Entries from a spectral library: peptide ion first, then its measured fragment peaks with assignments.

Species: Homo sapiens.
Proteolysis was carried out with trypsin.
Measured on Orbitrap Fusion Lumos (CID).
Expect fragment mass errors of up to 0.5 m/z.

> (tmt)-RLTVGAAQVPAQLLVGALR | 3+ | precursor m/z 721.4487
297.1	3	?
410.3	3	?
414.3	5	?
416.4	10	y4
435.7	4	?
449.8	4	?
458.2	4	?
458.8	4	?
476.3	3	?
492.0	2	?
495.2	3	?
496.2	2	?
499.9	17	?
505.2	3	?
506.3	3	?
513.9	100	b8++
515.3	11	y5
516.4	3	y5 isotope
519.3	21	y10++
520.3	3	?
523.3	4	?
549.3	17	?
550.2	2	?
562.7	4	?
563.3	70	b9++
564.0	18	?
564.8	3	?
568.7	3	?
587.2	2	?
612.0	5	?
623.4	3	?
625.2	2	?
628.3	14	y6
634.5	4	?
639.8	2	?
647.0	7	?
647.7	3	?
653.1	2	?
655.5	4	?
656.5	6	?
657.4	9	?
658.0	4	?
661.0	2	?
668.6	4	?
671.1	2	?
672.9	4	?
673.9	4	?
676.1	2	?
677.6	4	?
678.5	3	?
681.6	3	?
686.2	7	?
689.5	5	?
690.2	2	?
690.8	3	?
697.3	5	?
699.3	7	?
700.3	6	?
702.2	3	?
703.4	11	?
704.4	5	?
705.4	3	?
706.5	5	?
707.5	3	?
710.5	3	?
711.5	6	?
712.2	11	?
712.9	9	?
715.9	2	?
741.5	12	y7
742.6	4	y7 isotope
768.0	8	b13++
768.6	3	?
821.7	3	?
824.2	2	?
824.9	11	b14++
827.6	2	b6
856.5	2	?
869.5	7	?
870.7	4	?
874.3	3	?
882.6	2	?
898.8	5	?
911.1	2	?
940.7	10	y9
954.2	3	?
994.6	2	?
998.8	2	?
1003.2	2	?
1005.0	2	?
1020.4	2	?
1026.9	18	?
1037.7	77	y10
1038.7	29	y10 isotope
1040.4	2	?
1098.5	3	?
1125.7	23	b9
1126.5	6	b9 isotope
1136.7	5	y11
1287.7	3	?
How sure: high